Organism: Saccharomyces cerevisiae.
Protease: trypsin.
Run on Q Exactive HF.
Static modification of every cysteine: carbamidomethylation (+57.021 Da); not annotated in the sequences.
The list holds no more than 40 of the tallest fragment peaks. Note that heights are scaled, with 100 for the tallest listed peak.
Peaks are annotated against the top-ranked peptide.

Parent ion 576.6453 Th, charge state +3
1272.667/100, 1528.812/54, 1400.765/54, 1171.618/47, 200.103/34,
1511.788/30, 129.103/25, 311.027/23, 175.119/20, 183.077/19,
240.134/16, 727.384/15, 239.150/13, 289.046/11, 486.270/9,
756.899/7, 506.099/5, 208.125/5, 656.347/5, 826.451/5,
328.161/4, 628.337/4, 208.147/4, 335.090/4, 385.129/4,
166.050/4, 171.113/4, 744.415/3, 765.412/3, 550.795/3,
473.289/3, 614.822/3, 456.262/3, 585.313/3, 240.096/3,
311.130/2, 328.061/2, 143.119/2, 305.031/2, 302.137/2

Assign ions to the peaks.
175.119 is y(1), 473.289 is y(4), 744.415 is y(7), 486.270 is y(9)^2+, 550.795 is y(10)^2+, 1171.618 is y(11), 1272.667 is y(12), 1400.765 is y(13), 1528.812 is y(14), 200.103 is b(2), 328.161 is b(3), 456.262 is b(4), 628.337 is b(6), 585.313 is y(5)-17, 656.347 is y(6)-17, 727.384 is y(7)-17, 826.451 is y(8)-17, 1511.788 is y(14)-17, 183.077 is b(2)-17, 311.130 is b(3)-17, 143.119 is internal VA-28, 171.113 is internal VA, 302.137 is internal TAE

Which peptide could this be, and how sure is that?
AQQKTAEQVAAERAAR (confidence 99%)

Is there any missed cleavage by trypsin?
2; cleavage was missed after K4 and R13.

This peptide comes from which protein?
Large ribosomal subunit protein uL30A (RPL7A, P05737), residues 18 to 33.